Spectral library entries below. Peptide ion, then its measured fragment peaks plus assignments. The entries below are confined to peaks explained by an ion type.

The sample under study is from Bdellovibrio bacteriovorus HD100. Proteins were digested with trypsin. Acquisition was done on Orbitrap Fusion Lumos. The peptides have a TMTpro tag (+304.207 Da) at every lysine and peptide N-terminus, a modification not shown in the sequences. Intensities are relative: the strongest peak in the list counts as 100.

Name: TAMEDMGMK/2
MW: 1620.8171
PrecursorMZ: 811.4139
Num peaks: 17
305.215 28 whole tag
406.261 17 b1
451.320 100 y1
477.299 19 b2
582.365 8 y2
608.337 12 b3
639.382 17 y3
770.421 31 y4
802.419 26 p-H2O²⁺
802.915 48 p-H2O²⁺ M+1
852.404 38 b5
885.445 12 y5
983.447 12 b6
1014.486 8 y6
1040.470 13 b7
1171.516 12 b8
1216.564 15 y8
Estimated confidence: firm, 99%

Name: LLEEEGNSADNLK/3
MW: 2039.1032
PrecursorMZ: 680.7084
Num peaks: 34
202.082 5 internal NS
230.077 3 internal DN
241.079 5 internal EE-H2O
259.090 5 internal EE
283.103 4 internal EGN-H2O
301.113 3 internal EGN
305.214 11 whole tag
388.146 4 internal EGNS
390.303 6 a1
418.298 32 b1
451.320 100 y1
531.382 44 b2
564.403 29 y2
632.430 3 a3
660.425 55 b3
678.447 22 y3
761.472 6 a4
771.456 4 b4-H2O
775.458 2 y4-H2O
776.446 13 y4-NH3
789.467 53 b4
793.473 26 y4
847.485 4 y5-NH3
864.511 10 y5
890.517 5 a5
900.501 4 b5-H2O
918.509 34 b5
951.540 4 y6
957.518 4 b6-H2O
975.530 25 b6
1061.580 3 a7
1089.574 11 b7
1158.595 2 b8-H2O
1176.607 3 b8
Estimated confidence: firm, 99%